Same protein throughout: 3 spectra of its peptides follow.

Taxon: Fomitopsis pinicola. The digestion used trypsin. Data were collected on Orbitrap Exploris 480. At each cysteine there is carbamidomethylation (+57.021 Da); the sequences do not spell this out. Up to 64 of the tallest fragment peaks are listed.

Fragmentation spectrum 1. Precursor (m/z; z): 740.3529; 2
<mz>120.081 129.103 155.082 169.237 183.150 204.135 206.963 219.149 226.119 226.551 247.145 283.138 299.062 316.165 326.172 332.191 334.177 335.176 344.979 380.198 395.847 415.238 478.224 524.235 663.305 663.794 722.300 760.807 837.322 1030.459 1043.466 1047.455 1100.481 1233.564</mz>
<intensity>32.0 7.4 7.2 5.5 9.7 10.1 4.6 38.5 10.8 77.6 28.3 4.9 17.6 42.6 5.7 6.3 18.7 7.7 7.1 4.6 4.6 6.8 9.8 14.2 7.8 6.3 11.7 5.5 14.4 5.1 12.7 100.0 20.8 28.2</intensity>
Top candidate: FVSVPIDEDSSER
Posterior probability: 0.99
Peak assignments: 120.081 [Imm-F] | 219.149 [a2] | 247.145 [b2] | 316.165 [b3-H2O] | 326.172 [int PID] | 334.177 [b3] | 415.238 [b4-H2O] | 478.224 [y4] | 524.235 [y9++] | 722.300 [y6] | 837.322 [y7] | 1047.455 [y9] | 1233.564 [y11]

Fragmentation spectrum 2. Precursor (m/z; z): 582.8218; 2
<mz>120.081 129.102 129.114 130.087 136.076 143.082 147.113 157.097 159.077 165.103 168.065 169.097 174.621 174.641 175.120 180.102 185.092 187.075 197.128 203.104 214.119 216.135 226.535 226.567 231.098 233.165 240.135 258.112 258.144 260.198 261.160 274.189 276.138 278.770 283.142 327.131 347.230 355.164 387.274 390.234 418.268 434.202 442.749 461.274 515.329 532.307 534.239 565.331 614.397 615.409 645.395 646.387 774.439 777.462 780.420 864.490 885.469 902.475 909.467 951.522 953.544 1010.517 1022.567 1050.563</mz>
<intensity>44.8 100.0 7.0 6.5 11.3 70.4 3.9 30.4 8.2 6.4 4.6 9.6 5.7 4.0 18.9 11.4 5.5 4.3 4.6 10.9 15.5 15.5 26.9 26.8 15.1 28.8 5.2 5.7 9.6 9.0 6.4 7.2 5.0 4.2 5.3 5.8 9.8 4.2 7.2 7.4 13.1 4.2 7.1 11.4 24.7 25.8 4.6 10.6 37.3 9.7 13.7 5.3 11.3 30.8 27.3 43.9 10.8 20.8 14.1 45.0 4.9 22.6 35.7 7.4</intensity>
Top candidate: AAASSYVQLVR
Posterior probability: 0.99
Peak assignments: 129.114 [Imm-R] | 136.076 [Imm-Y] | 143.082 [b2] | 175.120 [y1] | 214.119 [b3] | 274.189 [y2] | 283.142 [b4-H2O] | 387.274 [y3] | 515.329 [y4] | 614.397 [y5] | 777.462 [y6] | 864.490 [y7] | 951.522 [y8] | 1022.567 [y9]
Another precursor seems to contribute: IFQEIAASGVK (2+, m/z 581.83): 147.113 [y1] | 261.160 [b2] | 390.234 [y4] | 461.274 [y5] | 532.307 [y6] | 645.395 [y7] | 774.439 [y8]

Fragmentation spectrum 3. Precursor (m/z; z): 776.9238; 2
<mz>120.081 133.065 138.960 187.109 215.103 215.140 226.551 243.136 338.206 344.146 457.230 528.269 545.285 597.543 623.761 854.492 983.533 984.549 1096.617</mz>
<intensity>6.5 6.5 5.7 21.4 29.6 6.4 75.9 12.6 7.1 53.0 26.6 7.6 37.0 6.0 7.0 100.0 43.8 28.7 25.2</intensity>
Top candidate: DVELLEPLVPLCR
Posterior probability: 0.99
Peak assignments: 187.109 [a2] | 215.103 [b2] | 215.140 [int EL-CO] | 243.136 [int EL] | 344.146 [b3] | 457.230 [b4] | 545.285 [y4] | 854.492 [y7] | 983.533 [y8] | 1096.617 [y9]

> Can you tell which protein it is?
Coatomer subunit beta (FOMPIDRAFT_1159068, S8FZ77, Fomitopsis schrenkii).

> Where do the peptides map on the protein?
DVELLEPLVPLCR (129-141), AAASSYVQLVR (280-290), FVSVPIDEDSSER (609-621).

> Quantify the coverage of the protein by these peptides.
37 of 954 residues; coverage 4%.